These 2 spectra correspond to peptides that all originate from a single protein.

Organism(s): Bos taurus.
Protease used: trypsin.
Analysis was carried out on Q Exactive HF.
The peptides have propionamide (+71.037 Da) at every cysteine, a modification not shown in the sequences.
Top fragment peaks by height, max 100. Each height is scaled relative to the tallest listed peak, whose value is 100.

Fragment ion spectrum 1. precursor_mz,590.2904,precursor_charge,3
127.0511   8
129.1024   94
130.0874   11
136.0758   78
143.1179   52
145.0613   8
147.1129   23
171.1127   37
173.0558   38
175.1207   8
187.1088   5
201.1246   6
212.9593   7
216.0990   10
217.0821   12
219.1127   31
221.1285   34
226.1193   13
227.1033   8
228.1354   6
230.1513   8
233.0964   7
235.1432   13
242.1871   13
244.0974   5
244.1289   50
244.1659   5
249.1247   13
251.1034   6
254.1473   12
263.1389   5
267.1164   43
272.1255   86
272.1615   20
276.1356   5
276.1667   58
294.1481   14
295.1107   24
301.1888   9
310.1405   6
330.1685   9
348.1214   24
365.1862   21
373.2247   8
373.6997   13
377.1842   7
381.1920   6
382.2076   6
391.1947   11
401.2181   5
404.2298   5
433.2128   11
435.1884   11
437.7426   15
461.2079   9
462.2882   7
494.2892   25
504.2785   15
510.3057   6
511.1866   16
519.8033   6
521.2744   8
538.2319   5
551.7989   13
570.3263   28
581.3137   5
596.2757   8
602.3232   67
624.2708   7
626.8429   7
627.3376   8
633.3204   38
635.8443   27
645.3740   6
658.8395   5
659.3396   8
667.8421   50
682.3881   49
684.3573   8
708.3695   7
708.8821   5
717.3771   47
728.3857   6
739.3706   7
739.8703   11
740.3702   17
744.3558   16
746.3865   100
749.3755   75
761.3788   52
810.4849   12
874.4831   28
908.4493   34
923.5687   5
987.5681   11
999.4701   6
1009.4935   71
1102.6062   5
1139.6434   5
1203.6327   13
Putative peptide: N[+0.9840]GVYMTDIKPQGVAM[+15.9949]K
Match probability: 98%
Peak identities: {"y1 +K": 147.11, "y2 +M[+15.9949]": 294.15, "y3 +A": 365.19, "y5 +GV": 521.27, "y7 +PQ": 746.39, "y7^2": 373.70, "y8 +K": 874.48, "y8^2": 437.74, "y9 +I": 987.57, "y9^2": 494.29, "y10 +D": 1102.61, "y10^2": 551.80, "y11 +T": 1203.63, "y11^2": 602.32, "y12^2 +M": 667.84, "y13^2 +Y": 749.38, "b2 +N[+0.9840]G": 173.06, "b3 +V": 272.13, "b4 +Y": 435.19, "y1-18": 129.10, "y1-17": 130.09, "y2-64": 230.15, "y2-18": 276.14, "y3-64": 301.19, "y7-64": 682.39, "y8-64": 810.48, "y9-64": 923.57, "y9-64^2": 462.29, "y10-64^2": 519.80, "y11-64": 1139.64, "y11-64^2": 570.33, "y12-64^2": 635.84, "y12-18^2": 658.84, "y12-17^2": 659.34, "y13-64^2": 717.38, "y13-18^2": 740.37, "a2": 145.06, "a3": 244.13, "internal GVA": 228.14, "internal TDI": 330.17, "internal MTD": 348.12, "internal PQGV": 382.21, "internal MTDI": 461.21, "internal YMTD": 511.19, "imm(Y)": 136.08}

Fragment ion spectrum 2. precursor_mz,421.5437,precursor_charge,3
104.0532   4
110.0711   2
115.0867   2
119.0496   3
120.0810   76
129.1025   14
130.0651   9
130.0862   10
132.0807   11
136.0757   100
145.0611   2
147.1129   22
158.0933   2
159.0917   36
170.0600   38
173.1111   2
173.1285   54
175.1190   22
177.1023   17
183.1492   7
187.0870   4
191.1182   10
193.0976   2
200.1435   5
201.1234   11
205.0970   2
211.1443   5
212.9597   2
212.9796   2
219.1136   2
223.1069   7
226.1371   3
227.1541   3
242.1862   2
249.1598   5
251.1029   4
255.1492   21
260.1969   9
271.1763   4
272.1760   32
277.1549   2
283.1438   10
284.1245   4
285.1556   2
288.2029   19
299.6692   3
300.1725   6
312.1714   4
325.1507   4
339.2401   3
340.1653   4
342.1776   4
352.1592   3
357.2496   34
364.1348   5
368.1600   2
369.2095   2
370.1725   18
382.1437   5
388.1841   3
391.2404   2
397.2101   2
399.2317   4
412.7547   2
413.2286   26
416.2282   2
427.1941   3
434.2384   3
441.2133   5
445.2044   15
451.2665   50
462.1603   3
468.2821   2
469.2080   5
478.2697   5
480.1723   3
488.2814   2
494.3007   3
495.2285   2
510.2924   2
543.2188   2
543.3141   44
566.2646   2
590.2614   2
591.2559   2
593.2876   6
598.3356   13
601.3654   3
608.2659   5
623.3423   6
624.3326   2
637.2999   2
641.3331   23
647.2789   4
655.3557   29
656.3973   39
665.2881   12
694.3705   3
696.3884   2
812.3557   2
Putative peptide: KGSN[+0.9840]GYGFYLR
Match probability: 98%
Peak identities: {"y1 +R": 175.12, "y2 +L": 288.20, "y3 +Y": 451.27, "y3^2": 226.14, "y4 +F": 598.34, "y4^2": 299.67, "y5 +G": 655.36, "b4": 388.18, "b5 +G": 445.20, "b5^2": 223.11, "b6 +Y": 608.27, "b7 +G": 665.29, "b8 +F": 812.36, "y1-17": 158.09, "y2-17": 271.18, "y3-17": 434.24, "b4-18": 370.17, "b5-18": 427.19, "b6-18": 590.26, "b7-18": 647.28, "internal YGF": 368.16, "imm(F)": 120.08, "imm(Y)": 136.08}

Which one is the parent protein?
Na(+)/H(+) exchange regulatory cofactor NHE-RF3 (PDZK1, Q3T0X8).

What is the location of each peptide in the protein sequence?
NGVYMTDIKPQGVAMK (155-170), KGSNGYGFYLR (247-257).

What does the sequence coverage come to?
The peptides cover 27 of the 520 residues, i.e. 5%.